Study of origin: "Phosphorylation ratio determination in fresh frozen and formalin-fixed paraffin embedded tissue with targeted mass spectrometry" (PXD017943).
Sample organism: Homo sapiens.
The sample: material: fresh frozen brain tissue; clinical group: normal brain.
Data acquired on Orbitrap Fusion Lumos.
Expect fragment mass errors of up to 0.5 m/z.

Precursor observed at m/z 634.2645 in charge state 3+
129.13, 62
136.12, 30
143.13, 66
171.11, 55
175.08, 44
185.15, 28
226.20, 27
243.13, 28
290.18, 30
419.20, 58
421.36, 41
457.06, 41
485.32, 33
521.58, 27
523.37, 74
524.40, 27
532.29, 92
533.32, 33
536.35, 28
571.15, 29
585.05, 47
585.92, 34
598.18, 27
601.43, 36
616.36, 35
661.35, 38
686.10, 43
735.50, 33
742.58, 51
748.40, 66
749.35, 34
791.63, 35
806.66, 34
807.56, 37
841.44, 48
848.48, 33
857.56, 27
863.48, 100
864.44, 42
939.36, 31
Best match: NKLEGDS(ph)DVDSELEDR (confidence 98%)
Monoisotopic mass: 1899.7735 Da
Precursor error: -1.0 ppm
Explained intensity: 46%
From protein: Unconventional myosin-XVIIIa (MYO18A, Q92614)
Position in protein: 1964-1979
Taxon: Homo sapiens
Residues whose order the peaks leave open: N1-K2, L3-E4, G5-D8
Annotation:
mz,ion
175.08,y1
290.18,y2
419.20,y3
532.29,y4
661.35,y5
748.40,y6
863.48,y7
243.13,b2
485.32,b4
939.36,b8
806.66,b14^2
226.20,b2-NH3
421.36,b8-H3PO4^2
601.43,p-H3PO4^3
533.32,y4 iso1
749.35,y6 iso1
864.44,y7 iso1